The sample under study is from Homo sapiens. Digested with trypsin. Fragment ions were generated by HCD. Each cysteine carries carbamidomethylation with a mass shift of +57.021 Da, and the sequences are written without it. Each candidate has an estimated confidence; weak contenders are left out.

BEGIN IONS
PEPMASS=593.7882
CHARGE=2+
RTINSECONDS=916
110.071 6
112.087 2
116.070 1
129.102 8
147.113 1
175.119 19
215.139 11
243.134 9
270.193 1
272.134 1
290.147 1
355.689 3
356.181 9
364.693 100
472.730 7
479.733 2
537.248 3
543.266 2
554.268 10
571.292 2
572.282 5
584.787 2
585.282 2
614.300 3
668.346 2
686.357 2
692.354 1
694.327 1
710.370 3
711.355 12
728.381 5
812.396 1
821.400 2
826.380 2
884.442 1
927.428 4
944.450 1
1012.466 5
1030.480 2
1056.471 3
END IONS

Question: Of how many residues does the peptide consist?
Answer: A total of 10 residues.

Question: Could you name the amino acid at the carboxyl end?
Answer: R = arginine.

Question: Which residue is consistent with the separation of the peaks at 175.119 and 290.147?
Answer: The residue mass of aspartate (D) is 115.027, which matches the gap of 115.028.

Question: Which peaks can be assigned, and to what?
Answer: 175.119 y1; 290.147 y2; 728.381 y6; 364.693 y6^2+; 944.450 y8; 472.730 y8^2+; 537.248 y9^2+; 243.134 b2; 1012.466 b9; 272.134 y2-18; 543.266 y4-17; 614.300 y5-17; 710.370 y6-18; 711.355 y6-17; 355.689 y6-18^2+; 356.181 y6-17^2+; 826.380 y7-17; 927.428 y8-17; 1056.471 y9-17; 215.139 a2; 584.787 precursor-18^2+; 585.282 precursor-17^2+; 554.268 internal PANRD; 112.087 Imm-R-17

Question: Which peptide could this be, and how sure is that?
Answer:
1. IETDPANRDR (confidence 0.90)

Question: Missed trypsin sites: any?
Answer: 1 missed: after R8.